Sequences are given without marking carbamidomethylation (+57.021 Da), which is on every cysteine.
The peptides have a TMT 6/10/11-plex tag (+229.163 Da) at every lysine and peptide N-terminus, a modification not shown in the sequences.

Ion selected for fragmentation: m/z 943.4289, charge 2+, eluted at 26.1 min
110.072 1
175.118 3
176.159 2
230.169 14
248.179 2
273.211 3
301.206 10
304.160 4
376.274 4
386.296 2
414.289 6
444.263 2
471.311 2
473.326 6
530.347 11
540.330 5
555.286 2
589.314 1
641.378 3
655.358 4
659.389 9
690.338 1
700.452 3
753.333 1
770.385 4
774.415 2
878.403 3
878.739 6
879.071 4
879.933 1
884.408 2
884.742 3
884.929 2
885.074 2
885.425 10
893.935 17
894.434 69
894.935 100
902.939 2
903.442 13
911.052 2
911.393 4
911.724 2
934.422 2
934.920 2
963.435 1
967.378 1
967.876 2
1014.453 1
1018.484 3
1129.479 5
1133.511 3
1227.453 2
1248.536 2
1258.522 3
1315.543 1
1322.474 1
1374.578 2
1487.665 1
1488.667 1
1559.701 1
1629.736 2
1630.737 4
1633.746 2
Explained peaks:
376.274 y(1) +K
473.326 y(2) +P
530.347 y(3) +G
659.389 y(4) +E
774.415 y(5) +D
1018.484 y(7) +DE
1133.511 y(8) +D
1248.536 y(9) +D
301.206 b(1) +A
414.289 b(2) +L
471.311 b(3) +G
753.333 b(5) +S[Phospho]D
1227.453 b(9)
641.378 y(4)-H2O
1374.578 y(11)-H3PO4
1487.665 y(12)-H3PO4
540.330 b(4)-H3PO4
655.358 b(5)-H3PO4
770.385 b(6)-H3PO4
1014.453 b(8)-H3PO4
1129.479 b(9)-H3PO4
1258.522 b(10)-H3PO4
1315.543 b(11)-H3PO4
273.211 a(1)
386.296 a(2)
894.434 prec-H3PO4 2+
934.422 prec-H2O 2+
230.169 whole tag
894.935 prec-H3PO4 2+ isotope
934.920 prec-H2O 2+ isotope
1488.667 y(12)-H3PO4 isotope
Proposed sequence: ALGS[Phospho]DDDEDEGPK
Assignment confidence: very strong, 99%
PTMs: phosphorylation on S4
Monoisotopic mass: 1884.8396 Da
Mass error: +1.9 ppm
Intensity explained: 73%
Backbone bonds with an ion: 11 of 12
Source protein: Protein IWS1 homolog isoform X1 (iws1, A0A8M1RRH3)
Precursor neutral mass: 1884.843 Da
Residues whose order the peaks leave open: D7-E8

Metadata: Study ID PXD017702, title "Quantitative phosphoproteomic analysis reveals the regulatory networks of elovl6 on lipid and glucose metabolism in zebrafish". The sample material stems from Danio rerio. Recorded for this sample: material: liver; extract: IMAC phosphopeptide enrichment; tmt mix: wild type and elovl6 knockout livers. Protease: trypsin. The spectra come from Q Exactive Plus, and fragmentation was by HCD.